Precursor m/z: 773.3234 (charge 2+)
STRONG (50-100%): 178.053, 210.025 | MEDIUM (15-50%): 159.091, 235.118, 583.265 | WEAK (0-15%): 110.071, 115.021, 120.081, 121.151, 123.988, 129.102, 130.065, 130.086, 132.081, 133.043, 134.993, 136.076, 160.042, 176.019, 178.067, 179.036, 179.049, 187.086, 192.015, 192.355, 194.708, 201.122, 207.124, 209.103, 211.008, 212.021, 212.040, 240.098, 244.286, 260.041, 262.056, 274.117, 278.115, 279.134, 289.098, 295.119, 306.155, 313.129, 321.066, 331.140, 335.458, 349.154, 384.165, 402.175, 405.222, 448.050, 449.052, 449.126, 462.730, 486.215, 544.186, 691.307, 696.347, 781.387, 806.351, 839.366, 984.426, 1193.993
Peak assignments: y1+ +C[+57.0215] 179.049; y2+ +V 278.115; y3+ +A 349.154; y4+ +H 486.215; y5+ +P 583.265; y6+ +L 696.347; y8+ +C[+57.0215]Q 984.426; b3+ +GSW 331.140; b4+ +A 402.175; b3-H2O+ 313.129; b4-H2O+ 384.165; int. PHA 306.155; int. PHAV 405.222; int. C[+57.0215]C[+57.0215]Q 449.126; Imm-H 110.071; Imm-C(cam) 133.043; Imm-W 159.091
Peptide: GSWAC[+57.0215]C[+57.0215]QLPHAVC[+57.0215] (near certain)
Elemental formula: C64H96N20O19S3; Mass error: -0.0 ppm; Intensity explained: 29%; Bond coverage: 9 of 12; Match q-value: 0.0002; Precursor neutral mass: 1544.632 Da; Specificity: one end was not made by the enzyme; Stretches of unproven order: G1-W3, C6-Q7

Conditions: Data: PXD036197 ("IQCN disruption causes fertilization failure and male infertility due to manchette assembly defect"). This sample is of Mus musculus origin. Recorded for this sample: strain: C57BL/6J; material: testis; time: 8 weeks of age; extract: calmodulin immunoprecipitation eluate. The protease here was trypsin. Mass spectrometer: Q Exactive HF. Note that fragments of known charge are reported as if singly charged.